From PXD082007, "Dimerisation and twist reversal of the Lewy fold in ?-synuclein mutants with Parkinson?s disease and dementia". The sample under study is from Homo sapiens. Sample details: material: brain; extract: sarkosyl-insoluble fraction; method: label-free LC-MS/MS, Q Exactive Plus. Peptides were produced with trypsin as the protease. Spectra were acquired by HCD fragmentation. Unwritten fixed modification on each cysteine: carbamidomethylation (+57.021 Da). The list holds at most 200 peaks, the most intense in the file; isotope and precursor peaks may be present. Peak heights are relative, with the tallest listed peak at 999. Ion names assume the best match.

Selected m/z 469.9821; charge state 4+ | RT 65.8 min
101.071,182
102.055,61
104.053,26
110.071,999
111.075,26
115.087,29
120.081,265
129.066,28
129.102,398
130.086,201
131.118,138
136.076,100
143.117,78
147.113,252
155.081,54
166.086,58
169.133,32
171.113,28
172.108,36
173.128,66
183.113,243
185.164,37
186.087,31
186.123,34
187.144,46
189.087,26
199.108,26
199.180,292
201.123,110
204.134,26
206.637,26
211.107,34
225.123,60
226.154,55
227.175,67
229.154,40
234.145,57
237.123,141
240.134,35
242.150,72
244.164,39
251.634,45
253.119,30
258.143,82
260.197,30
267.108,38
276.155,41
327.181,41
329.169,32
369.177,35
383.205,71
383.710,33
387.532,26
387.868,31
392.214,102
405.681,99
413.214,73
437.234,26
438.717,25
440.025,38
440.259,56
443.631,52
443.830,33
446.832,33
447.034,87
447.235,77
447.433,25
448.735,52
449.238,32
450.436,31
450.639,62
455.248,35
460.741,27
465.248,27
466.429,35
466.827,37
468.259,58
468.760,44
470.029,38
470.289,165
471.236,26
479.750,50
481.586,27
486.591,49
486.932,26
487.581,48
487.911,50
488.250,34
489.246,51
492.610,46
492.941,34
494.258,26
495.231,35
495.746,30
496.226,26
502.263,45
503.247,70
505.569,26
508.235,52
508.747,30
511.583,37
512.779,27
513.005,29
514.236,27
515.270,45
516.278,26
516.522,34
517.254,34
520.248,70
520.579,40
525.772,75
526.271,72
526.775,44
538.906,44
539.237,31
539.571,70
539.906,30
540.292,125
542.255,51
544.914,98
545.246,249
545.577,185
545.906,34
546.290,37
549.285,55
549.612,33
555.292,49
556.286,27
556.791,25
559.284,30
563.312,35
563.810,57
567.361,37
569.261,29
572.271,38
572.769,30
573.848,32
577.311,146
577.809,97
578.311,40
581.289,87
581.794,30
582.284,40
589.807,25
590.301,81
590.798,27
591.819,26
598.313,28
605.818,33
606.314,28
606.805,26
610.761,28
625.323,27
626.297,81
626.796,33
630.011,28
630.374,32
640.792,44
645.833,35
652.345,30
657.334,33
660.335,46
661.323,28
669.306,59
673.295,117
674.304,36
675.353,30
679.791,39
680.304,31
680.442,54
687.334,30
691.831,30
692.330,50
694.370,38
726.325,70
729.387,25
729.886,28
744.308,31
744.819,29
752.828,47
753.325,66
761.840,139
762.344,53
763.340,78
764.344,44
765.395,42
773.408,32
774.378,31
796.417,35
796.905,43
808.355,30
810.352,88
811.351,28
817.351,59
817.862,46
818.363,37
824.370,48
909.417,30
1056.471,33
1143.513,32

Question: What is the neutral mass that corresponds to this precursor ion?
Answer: 1875.899 Da, which is the difference m/z − 1.00728 multiplied by 4.

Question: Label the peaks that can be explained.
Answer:
* 147.113 = y1
* 276.155 = y2
* 413.214 = y3
* 542.255 = y4
* 673.295 = y5
* 810.352 = y6
* 405.681 = y6 2+
* 909.417 = y7
* 1143.513 = y9
* 572.271 = y9 2+
* 640.792 = y10 2+
* 669.306 = y11 2+
* 726.325 = y12 2+
* 761.840 = y13 2+
* 508.235 = y13 3+
* 227.175 = b2
* 129.102 = y1-H2O
* 130.086 = y1-NH3
* 258.143 = y2-H2O
* 753.325 = y13-NH3 2+
* 525.772 = b10-NH3 2+
* 199.180 = a2
* 471.236 = internal HSFV
* 101.071 = imm Q
* 102.055 = imm E
* 104.053 = imm M
* 110.071 = imm H
* 120.081 = imm F
* 111.075 = imm H iso1
* 526.271 = b10-NH3 2+ iso1
* 526.775 = b10-NH3 2+ iso2
* 572.769 = y9 2+ iso1
* 674.304 = y5 iso1
* 762.344 = y13 2+ iso1
* 811.351 = y6 iso1

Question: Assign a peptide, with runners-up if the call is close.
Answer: ILQANGHSFVHMEHEK (99%)

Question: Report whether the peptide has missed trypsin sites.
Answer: Missed sites: 0.

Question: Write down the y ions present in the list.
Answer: y1, y2, y3, y4, y5, y6, y7, y9, y10, y11, y12 and y13.